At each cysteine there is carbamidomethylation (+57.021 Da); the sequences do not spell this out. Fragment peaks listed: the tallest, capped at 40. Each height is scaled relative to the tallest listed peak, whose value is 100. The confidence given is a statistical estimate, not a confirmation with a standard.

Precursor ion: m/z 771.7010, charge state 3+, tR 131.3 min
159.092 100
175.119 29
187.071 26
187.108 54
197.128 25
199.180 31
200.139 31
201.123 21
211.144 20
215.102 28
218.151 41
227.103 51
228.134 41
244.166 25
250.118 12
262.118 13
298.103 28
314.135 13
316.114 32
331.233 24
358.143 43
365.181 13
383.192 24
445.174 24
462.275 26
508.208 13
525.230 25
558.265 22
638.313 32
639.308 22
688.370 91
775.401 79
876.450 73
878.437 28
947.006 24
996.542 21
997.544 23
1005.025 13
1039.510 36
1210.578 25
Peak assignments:
159.09  immonium W
187.07  b2
200.14  y2-18
201.12  y2-17
218.15  y2
227.10  internal-PE
228.13  internal-LN
262.12  internal-FN
298.10  b3-18
314.14  internal-SPE
316.11  b3
331.23  y3
358.14  internal-PEM
445.17  internal-SPEM
462.28  y4
525.23  b5-18
638.31  b6-18
688.37  y6
775.40  y7
876.45  y8
1039.51  y9
1210.58  y11
Interpretation: EGELNIFNWGNYTSPEMIAK [confident]
Calculated mass: 2312.0783 Da
Share of listed intensity explained: 67%
Cleavages seen: 10 of 19
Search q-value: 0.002
From protein: Putrescine-binding periplasmic protein (potD, Q5LT08)
Neutral mass: 2312.081 Da

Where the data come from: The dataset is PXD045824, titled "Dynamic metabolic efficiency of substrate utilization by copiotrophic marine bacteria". The study's record names Alteromonas macleodii and Ruegeria pomeroyi DSS-3. Sample conditions: strain: DSS-3; material: cells; medium: acetate. Protease: trypsin. Data acquired on Orbitrap Fusion.